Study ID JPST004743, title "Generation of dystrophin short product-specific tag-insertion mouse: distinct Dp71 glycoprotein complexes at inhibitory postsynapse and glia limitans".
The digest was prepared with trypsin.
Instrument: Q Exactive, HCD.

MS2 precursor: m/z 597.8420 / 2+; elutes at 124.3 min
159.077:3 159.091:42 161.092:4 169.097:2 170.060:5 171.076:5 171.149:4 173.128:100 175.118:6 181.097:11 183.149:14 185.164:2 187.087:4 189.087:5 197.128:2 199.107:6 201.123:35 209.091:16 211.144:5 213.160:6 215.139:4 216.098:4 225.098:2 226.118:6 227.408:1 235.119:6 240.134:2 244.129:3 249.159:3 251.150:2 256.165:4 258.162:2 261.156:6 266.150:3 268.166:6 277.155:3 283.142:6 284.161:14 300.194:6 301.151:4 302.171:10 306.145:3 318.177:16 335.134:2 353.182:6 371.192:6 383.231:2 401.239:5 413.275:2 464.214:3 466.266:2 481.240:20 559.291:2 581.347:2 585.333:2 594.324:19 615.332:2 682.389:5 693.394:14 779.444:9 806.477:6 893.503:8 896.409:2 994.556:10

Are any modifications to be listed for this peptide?
No modifications to list.

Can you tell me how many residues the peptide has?
A total of 11 residues.

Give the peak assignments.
{"y2 +NK": 261.16, "y3 +G": 318.18, "y4 +Y": 481.24, "y5 +L": 594.32, "y6 +V": 693.39, "y7 +L": 806.48, "y8 +S": 893.50, "y9 +T": 994.56, "b2 +SL": 201.12, "b3 +T": 302.17, "y2-NH3": 244.13, "y3-NH3": 301.15, "y4-NH3": 464.21, "b3-H2O": 284.16, "b4-H2O": 371.19, "a2": 173.13, "internal-TS-CO": 161.09, "internal-TS-H2O": 171.08, "internal-LV-CO": 185.16, "internal-TS": 189.09, "internal-LT-H2O": 197.13, "internal-LV": 213.16, "internal-LT": 215.14, "internal-LY-CO": 249.16, "internal-LY": 277.16, "internal-SLV": 300.19, "internal-YGN": 335.13, "internal-TSLV": 401.24, "internal-SLVL": 413.28}

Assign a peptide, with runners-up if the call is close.
SLTSLVLYGNK
Match probability: 99%